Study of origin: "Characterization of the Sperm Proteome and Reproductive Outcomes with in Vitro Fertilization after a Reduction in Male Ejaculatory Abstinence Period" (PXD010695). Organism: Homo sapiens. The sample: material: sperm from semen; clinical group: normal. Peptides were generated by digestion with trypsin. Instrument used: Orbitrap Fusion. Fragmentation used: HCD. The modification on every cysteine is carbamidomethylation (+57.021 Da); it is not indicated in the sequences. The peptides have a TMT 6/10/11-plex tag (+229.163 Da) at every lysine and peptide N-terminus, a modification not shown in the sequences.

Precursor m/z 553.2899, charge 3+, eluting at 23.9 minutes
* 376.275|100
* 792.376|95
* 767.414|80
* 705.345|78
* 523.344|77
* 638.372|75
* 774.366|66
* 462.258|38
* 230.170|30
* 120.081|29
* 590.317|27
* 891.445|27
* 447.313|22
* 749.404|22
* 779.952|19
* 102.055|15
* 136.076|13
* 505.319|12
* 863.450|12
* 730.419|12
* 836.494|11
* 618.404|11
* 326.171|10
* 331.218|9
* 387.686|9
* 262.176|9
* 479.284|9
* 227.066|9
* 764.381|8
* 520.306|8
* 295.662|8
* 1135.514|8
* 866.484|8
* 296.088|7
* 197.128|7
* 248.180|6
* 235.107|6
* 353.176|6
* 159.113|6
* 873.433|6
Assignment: TMQDSVEDFK (confidence 99%)
Formula: C66[13C]8H118N14[15N]2O24S
Precursor error: +2.7 ppm
Intensity explained: 81%
Backbone bonds with an ion: 9 of 9
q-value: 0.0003
Organism: Homo sapiens
Observed mass: 1656.848 Da
Order not shown by the fragments: none
Fragment matches:
376.275  y1
792.376  b5
767.414  y4
705.345  b4
523.344  y2
638.372  y3
774.366  b5-H2O
462.258  b2
230.170  tag ion
120.081  immonium F
590.317  b3
891.445  b6
749.404  y4-H2O
102.055  immonium E
863.450  a6
331.218  b1
262.176  y2++
764.381  a5
1135.514  b8
866.484  y5
873.433  b6-H2O